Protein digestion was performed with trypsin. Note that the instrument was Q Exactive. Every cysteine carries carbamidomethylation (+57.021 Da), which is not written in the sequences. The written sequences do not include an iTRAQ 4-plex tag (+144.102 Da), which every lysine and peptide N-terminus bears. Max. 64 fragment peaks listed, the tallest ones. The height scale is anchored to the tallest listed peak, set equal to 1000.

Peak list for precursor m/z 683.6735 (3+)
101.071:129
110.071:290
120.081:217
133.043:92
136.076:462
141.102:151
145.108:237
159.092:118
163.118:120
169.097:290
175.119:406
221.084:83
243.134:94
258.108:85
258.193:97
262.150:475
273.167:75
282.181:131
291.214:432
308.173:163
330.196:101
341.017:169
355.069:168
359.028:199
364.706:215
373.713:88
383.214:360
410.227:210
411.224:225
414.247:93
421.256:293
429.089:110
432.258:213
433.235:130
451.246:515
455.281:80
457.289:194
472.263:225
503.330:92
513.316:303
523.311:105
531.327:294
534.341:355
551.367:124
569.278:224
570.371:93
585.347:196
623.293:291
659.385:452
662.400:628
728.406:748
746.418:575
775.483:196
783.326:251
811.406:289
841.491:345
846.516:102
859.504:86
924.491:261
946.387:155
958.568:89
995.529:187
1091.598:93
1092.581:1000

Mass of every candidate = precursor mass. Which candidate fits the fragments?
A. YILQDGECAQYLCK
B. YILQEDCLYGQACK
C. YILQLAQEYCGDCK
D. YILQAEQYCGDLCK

It is C, YILQLAQEYCGDCK. b and y ion matches: 6 for A, 6 for B, 11 for C and 6 for D.

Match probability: 0.99
Assignments: 101.071 [Imm-Q], 133.043 [Imm-C(cam)], 136.076 [Imm-Y], 145.108 [whole tag], 291.214 [y1], 308.173 [b1], 421.256 [b2], 433.235 [y2-H2O], 451.246 [y2], 534.341 [b3], 623.293 [y4], 662.400 [b4], 775.483 [b5], 783.326 [y5], 846.516 [b6], 946.387 [y6]